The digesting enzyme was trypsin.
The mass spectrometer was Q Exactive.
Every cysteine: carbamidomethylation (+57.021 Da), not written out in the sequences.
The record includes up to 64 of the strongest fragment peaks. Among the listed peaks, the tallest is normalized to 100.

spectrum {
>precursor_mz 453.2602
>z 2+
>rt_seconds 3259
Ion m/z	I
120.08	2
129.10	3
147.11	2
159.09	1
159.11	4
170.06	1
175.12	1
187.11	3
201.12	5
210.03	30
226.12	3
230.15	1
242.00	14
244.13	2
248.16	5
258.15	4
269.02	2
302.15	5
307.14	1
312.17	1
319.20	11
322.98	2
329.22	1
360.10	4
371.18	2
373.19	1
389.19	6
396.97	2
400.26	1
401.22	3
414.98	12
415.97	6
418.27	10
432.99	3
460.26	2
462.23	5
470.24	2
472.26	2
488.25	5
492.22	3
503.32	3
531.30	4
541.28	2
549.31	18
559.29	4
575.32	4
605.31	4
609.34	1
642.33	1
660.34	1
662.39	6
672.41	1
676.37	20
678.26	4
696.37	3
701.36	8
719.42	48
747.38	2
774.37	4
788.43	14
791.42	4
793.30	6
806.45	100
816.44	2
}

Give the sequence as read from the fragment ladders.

Precursor m/z 453.2602, charge 2+, neutral mass 904.506 Da.

y series from the C-terminal end, starting value H2O + H+ (19.018):
y1 147.11: +128.09 = K
y2 248.16: +101.05 = T
y3 319.20: +71.04 = A
y4 418.27: +99.07 = V
y5 549.31: +131.04 = M
y6 662.39: +113.08 = L/I
y7 719.42: +57.03 = G
y8 806.45: +87.03 = S
What is left from the last y ion to MH+: 99.06 = V

b-ion ladder, read starting at the N-terminus, from a single proton (1.007):
b2 187.11: +186.10 = a gap, perhaps S + V
b3 244.13: +57.02 = G
b5 488.25: +244.12 = a gap, perhaps F + P, or L/I + M

The sequence assigned to this spectrum is VSGLMVATK, and its computed mass is 904.505 Da. The steps do not tell L from I, so the letters chosen there are not shown by the ladders.

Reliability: very high, 99%
Peak labels: 806.45: y8, 719.42: y7, 549.31: y5, 788.43: y8-H2O, 319.20: y3, 418.27: y4, 662.39: y6, 389.19: internal-SGLM, 488.25: b5, 201.12: y4-NH3++, 302.15: internal-GLM, 248.16: y2, 258.15: internal-SGL, 531.30: y5-H2O, 159.11: a2, 187.11: b2, 401.22: internal-GLMV, 129.10: y1-H2O, 226.12: b3-H2O, 147.11: y1, 244.13: b3, 460.26: a5, 470.24: b5-H2O, 400.26: y4-H2O, 230.15: y2-H2O